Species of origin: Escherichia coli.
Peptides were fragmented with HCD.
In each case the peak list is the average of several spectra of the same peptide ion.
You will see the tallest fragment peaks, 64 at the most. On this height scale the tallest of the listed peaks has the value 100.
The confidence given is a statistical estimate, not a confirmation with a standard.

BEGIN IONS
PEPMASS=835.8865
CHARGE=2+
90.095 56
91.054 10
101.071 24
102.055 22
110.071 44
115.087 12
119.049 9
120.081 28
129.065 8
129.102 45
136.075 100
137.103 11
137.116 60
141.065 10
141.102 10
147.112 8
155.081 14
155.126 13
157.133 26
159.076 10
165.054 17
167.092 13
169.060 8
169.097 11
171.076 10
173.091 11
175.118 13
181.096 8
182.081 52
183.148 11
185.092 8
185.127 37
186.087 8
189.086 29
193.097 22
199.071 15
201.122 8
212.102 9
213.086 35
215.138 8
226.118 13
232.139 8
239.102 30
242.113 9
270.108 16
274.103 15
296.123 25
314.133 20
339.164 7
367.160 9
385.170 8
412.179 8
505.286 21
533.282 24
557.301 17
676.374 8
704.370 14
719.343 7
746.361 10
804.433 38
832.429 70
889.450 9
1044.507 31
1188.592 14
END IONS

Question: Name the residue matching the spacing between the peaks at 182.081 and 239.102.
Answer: Spacing 57.021 -> glycine (G), residue mass 57.021.

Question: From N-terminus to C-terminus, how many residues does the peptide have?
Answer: 15 residues in total.

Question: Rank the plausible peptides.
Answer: LADTRFQPDTASEGY [firm]

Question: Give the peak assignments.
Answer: 101.071 [immonium Q]; 102.055 [immonium E]; 120.081 [immonium F]; 136.075 [immonium Y]; 157.133 [a2]; 182.081 [y1]; 185.127 [b2]; 239.102 [y2]; 274.103 [int. SEG]; 296.123 [int. PDT-H2O]; 314.133 [int. PDT]; 385.170 [int. PDTA]; 533.282 [int. TRFQ]; 557.301 [b5]; 676.374 [a6]; 704.370 [b6]; 804.433 [a7]; 832.429 [b7]; 1044.507 [b9]

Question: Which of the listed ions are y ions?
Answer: y1 and y2.

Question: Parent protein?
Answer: 3',5'-cyclic adenosine monophosphate phosphodiesterase CpdA (cpdA, P0AEW4), residues 261 to 275.

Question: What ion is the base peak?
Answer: The ion immonium Y gives the peak at m/z 136.075; it corresponds to the immonium ion of tyrosine.